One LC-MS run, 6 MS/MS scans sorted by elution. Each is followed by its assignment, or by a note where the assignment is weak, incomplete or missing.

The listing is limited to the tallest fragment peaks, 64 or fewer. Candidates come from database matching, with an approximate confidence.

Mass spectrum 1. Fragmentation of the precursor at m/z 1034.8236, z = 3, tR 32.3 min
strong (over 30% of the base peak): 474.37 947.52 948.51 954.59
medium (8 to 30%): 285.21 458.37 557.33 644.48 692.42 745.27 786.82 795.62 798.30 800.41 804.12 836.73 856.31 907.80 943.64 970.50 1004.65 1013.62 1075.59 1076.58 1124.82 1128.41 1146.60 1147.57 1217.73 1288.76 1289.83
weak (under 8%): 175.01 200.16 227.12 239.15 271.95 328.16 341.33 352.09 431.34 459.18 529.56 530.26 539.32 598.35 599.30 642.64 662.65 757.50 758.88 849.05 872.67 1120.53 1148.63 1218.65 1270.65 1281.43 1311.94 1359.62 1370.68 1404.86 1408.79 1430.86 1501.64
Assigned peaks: 458.37 is y4+ | 947.52 is y9+ | 474.37 is y9++ | 1075.59 is y10+ | 1146.60 is y11+ | 1217.73 is y12+ | 1288.76 is y13+ | 1359.62 is y14+ | 1430.86 is y15+ | 786.82 is y24+++ | 1408.79 is y28++ | 745.27 is b7+ | 1501.64 is b14+ | 836.73 is b16++ | 907.80 is b18++ | 1270.65 is y13-H2O+ | 599.30 is b6-H2O+ | 459.18 is y4+ isotope | 948.51 is y9+ isotope | 1076.58 is y10+ isotope | 1147.57 is y11+ isotope | 1218.65 is y12+ isotope | 1289.83 is y13+ isotope
Best match: GMPETTQPDKQCGQVAAAAAAQPPASHGPER picked at isotope +1
ID confidence: 0.85
Taxon: Homo sapiens

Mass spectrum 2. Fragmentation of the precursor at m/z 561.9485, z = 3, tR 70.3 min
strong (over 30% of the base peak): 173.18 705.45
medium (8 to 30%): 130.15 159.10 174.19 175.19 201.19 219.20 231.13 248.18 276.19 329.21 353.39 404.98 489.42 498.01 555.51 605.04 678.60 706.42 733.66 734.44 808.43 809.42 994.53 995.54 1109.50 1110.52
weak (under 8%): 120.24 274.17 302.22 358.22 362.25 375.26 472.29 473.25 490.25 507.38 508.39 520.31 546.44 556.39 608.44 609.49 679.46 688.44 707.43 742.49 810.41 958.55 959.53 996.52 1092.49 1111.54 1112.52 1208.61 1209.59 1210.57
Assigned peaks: 175.19 is y2+ | 507.38 is y5+ | 608.44 is y6+ | 705.45 is y7+ | 353.39 is y7++ | 808.43 is y8+ | 404.98 is y8++ | 994.53 is y9+ | 498.01 is y9++ | 1109.50 is y10+ | 555.51 is y10++ | 1208.61 is y11+ | 605.04 is y11++ | 678.60 is y12++ | 742.49 is y13++ | 201.19 is b2+ | 329.21 is b3+ | 688.44 is y7-NH3+ | 173.18 is a2+ | 120.24 is Imm-F | 159.10 is Imm-W | 508.39 is y5+ isotope | 609.49 is y6+ isotope | 706.42 is y7+ isotope | 809.42 is y8+ isotope | 995.54 is y9+ isotope | 1110.52 is y10+ isotope | 1209.59 is y11+ isotope
Best match: SIQFVDWCPTGFKVG
ID confidence: 0.90

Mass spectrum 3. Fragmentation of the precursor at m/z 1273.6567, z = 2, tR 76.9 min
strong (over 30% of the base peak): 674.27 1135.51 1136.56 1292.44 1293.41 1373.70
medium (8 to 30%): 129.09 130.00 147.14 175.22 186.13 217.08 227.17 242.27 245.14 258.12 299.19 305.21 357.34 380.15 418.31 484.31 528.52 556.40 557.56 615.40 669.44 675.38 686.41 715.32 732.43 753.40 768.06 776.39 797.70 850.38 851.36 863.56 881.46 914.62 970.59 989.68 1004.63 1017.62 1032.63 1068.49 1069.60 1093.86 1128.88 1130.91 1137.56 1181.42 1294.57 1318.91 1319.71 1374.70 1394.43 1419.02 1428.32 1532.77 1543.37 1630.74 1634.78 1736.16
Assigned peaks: 147.14 is y1+ | 305.21 is y3+ | 418.31 is y4+ | 732.43 is y8+ | 1532.77 is y16+ | 186.13 is b2+ | 299.19 is b3+ | 556.40 is b5+ | 669.44 is b6+ | 129.09 is y1-H2O+ | 557.56 is b5+ isotope
Best match: GQIKEIGWTDVGGWTGQGGSILGTK picked at isotope +1
ID confidence: 0.85
Modifications: none; Intensity explained: 15%; Taxon: Homo sapiens; Stretches of unproven order: G1-Q2, K4-E5, G7-T9, D10-Q17, G18-I21, G23-T24

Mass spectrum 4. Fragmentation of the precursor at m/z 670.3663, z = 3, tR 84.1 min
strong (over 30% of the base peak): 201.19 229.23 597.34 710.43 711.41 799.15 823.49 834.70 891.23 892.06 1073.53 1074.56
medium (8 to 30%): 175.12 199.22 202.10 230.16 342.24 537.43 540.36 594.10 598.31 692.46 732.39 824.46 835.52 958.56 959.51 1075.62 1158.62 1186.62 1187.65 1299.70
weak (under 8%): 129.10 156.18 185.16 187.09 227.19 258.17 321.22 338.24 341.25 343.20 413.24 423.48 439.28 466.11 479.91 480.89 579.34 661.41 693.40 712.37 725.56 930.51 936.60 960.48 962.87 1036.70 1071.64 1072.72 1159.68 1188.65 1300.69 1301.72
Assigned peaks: 175.12 is y1+ | 338.24 is y2+ | 439.28 is y3+ | 540.36 is y4+ | 597.34 is y5+ | 710.43 is y6+ | 823.49 is y7+ | 936.60 is y8+ | 725.56 is y12++ | 799.15 is y13++ | 834.70 is y14++ | 891.23 is y15++ | 229.23 is b2+ | 342.24 is b3+ | 413.24 is b4+ | 959.51 is b8+ | 1073.53 is b9+ | 537.43 is b9++ | 1186.62 is b10+ | 594.10 is b10++ | 1299.70 is b11+ | 321.22 is y2-NH3+ | 579.34 is y5-H2O+ | 692.46 is y6-H2O+ | 201.19 is a2+ | 1158.62 is a10+ | 598.31 is y5+ isotope | 711.41 is y6+ isotope | 824.46 is y7+ isotope | 960.48 is b8+ isotope | 1074.56 is b9+ isotope | 1187.65 is b10+ isotope | 1300.69 is b11+ isotope
Best match: N[Deamidated]ILAFRDQNILLGTTYR
ID confidence: 0.98
Modifications: deamidation on N1; Intensity explained: 79%; Taxon: Homo sapiens; Stretches of unproven order: N1-I2, R6-Q8

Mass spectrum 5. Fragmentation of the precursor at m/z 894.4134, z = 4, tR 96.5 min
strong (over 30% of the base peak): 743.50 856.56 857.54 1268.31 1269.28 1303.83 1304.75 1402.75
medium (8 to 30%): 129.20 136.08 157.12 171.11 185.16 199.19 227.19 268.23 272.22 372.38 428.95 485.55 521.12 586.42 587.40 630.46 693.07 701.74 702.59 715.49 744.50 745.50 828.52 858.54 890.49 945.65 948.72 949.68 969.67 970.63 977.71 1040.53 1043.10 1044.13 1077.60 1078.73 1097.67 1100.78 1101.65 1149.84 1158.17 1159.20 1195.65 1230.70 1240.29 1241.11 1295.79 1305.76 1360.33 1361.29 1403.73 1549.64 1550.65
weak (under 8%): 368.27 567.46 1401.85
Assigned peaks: 1043.10 is y18++ | 1100.78 is y19++ | 1158.17 is y20++ | 1268.31 is y22++ | 1303.83 is y23++ | 1360.33 is y24++ | 630.46 is b6+ | 743.50 is b7+ | 372.38 is b7++ | 856.56 is b8+ | 428.95 is b8++ | 485.55 is b9++ | 1040.53 is b10+ | 521.12 is b10++ | 1097.67 is b11+ | 157.12 is y1-H2O+ | 1230.70 is y21-H2O++ | 129.20 is a1+ | 715.49 is a7+ | 828.52 is a8+ | 969.67 is b9+ or y17++ | 136.08 is Imm-Y | 744.50 is b7+ isotope | 857.54 is b8+ isotope
Best match: RPYGVGLLIAGYDDM[+15.9949]GPHIFQTCPSANYFD[-18.0106]CR
ID confidence: 0.15
Close rivals: RPYGVGLLIAGYDDM[+15.9949]GPHIFQTCPS[-18.0106]ANYFDCR (0.05); RPYGVGLLIAGYDDM[+15.9949]GPHIFQT[-18.0106]CPSANYFDCR (0.05)

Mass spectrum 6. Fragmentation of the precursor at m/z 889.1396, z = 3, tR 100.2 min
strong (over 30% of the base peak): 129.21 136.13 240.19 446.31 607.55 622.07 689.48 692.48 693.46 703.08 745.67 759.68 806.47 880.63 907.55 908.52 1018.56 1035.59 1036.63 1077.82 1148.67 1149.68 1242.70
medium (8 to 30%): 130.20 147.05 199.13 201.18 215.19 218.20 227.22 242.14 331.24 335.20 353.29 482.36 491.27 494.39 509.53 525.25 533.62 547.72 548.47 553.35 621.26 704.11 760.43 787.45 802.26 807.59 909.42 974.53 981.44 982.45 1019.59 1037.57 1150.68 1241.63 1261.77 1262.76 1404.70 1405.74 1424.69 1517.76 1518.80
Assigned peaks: 147.05 is y1+ | 218.20 is y2+ | 331.24 is y3+ | 494.39 is y4+ | 692.48 is y6+ | 806.47 is y7+ | 907.55 is y8+ | 1035.59 is y9+ | 1148.67 is y10+ | 1261.77 is y11+ | 1424.69 is y12+ | 240.19 is b2+ | 353.29 is b3+ | 482.36 is b4+ | 553.35 is b5+ | 981.44 is b8+ | 491.27 is b8++ | 547.72 is b9++ | 1241.63 is b10+ | 1404.70 is b11+ | 703.08 is b11++ | 1517.76 is b12+ | 759.68 is b12++ | 129.21 is y1-H2O+ | 201.18 is y2-NH3+ | 1018.56 is y9-NH3+ | 335.20 is b3-H2O+ | 1077.82 is b18-H2O++ | 136.13 is Imm-Y | 693.46 is y6+ isotope | 807.59 is y7+ isotope | 908.52 is y8+ isotope | 1019.59 is y9-NH3+ isotope | 1149.68 is y10+ isotope | 1262.76 is y11+ isotope | 1405.74 is b11+ isotope | 1518.80 is b12+ isotope
Best match: E[Dehydrated]KLEAYQHLFYLLQTNPTYLAK
ID confidence: 0.90
Modifications: dehydration on E1; Intensity explained: 65%; Taxon: Homo sapiens; Stretches of unproven order: E1-K2, Y6-H8, P17-T18

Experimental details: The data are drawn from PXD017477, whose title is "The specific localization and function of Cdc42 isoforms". Sample origin: Homo sapiens. The sample: strain: HEK; material: cell lysate; extract: GFP-Trap immunoprecipitation, on-bead trypsin/LysC digest; time: 2 days after transfection. Enzyme: trypsin. Instrument: Orbitrap Fusion, HCD. Fragment m/z values are accurate only to about 0.5.